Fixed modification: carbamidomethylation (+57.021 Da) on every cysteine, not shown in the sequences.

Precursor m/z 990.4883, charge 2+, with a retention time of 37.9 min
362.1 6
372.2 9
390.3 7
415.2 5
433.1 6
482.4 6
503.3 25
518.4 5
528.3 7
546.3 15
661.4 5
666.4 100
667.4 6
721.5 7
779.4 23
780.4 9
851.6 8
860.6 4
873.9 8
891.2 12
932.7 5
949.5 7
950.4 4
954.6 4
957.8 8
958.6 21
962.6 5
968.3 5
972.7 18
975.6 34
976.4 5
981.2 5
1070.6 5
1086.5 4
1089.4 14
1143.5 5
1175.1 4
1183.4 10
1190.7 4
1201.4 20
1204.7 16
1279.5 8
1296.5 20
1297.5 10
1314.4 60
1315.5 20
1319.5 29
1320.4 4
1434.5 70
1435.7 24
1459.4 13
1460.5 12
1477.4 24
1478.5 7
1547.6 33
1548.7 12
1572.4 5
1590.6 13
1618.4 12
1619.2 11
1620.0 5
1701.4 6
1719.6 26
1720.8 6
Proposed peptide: M(+15.99)LTAIDDDNPVIYLENK
Est. probability: 99%
Lower-ranked matches: none
Modified residues: oxidation on M1; Elemental formula: C86H138N20O31S; Monoisotopic mass: 1978.9558 Da; Precursor mass error: +3.2 ppm; Backbone bonds with an ion: 11 of 16; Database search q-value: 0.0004; Measured neutral mass: 1978.962 Da; Peptide ends: one end was not made by the enzyme; Residues the ladder does not order: M1-T3, P10-V11, E15-K17
Ion assignments:
362.1 6 b3+
372.2 9 y3-H2O+
390.3 7 y3+
415.2 5 b4-H2O+
433.1 6 b4+
482.4 6 ?
503.3 25 y4+
518.4 5 ?
528.3 7 b5-H2O+
546.3 15 b5+
661.4 5 b6+
666.4 100 y5+
667.4 6 y5+ iso1
721.5 7 ?
779.4 23 y6+
780.4 9 y6+ iso1
851.6 8 ?
860.6 4 ?
873.9 8 ?
891.2 12 b8+
932.7 5 ?
949.5 7 ?
950.4 4 ?
954.6 4 ?
957.8 8 ?
958.6 21 ?
962.6 5 ?
968.3 5 ?
972.7 18 ?
975.6 34 y8+
976.4 5 y8+ iso1
981.2 5 prec-H2O++
1070.6 5 ?
1086.5 4 ?
1089.4 14 y9+
1143.5 5 ?
1175.1 4 ?
1183.4 10 b11-H2O+
1190.7 4 ?
1201.4 20 b11+
1204.7 16 y10+
1279.5 8 ?
1296.5 20 b12-H2O+
1297.5 10 ?
1314.4 60 b12+
1315.5 20 b12+ iso1
1319.5 29 y11+
1320.4 4 y11+ iso1
1434.5 70 y12+
1435.7 24 y12+ iso1
1459.4 13 b13-H2O+
1460.5 12 ?
1477.4 24 b13+
1478.5 7 b13+ iso1
1547.6 33 y13+
1548.7 12 y13+ iso1
1572.4 5 ?
1590.6 13 b14+
1618.4 12 y14+
1619.2 11 ?
1620.0 5 ?
1701.4 6 ?
1719.6 26 y15+ or b15+
1720.8 6 ?

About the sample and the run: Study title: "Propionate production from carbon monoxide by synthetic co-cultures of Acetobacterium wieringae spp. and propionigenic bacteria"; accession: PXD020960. Species listed for the study: Acetobacterium wieringae and Anaerotignum neopropionicum DSM 3847. Recorded for this sample: strain: Acetobacterium wieringae strain JM + Anaerotignum neopropionicum DSM 3847; material: cell pellet; treatment: carbon monoxide with 20 mM acetate; medium: basal medium with 1 mM formate, 0.1 g/L yeast extract, 20 mM acetate, CO/N2/CO2 (50:30:20) headspace; time: day 4; extract: SDS lysate, in-gel trypsin digest; fraction: gel slice 2. For digestion, trypsin was used. Data were collected with CID fragmentation on LTQ Orbitrap. The fragment scans are low resolution (about ±0.5 m/z).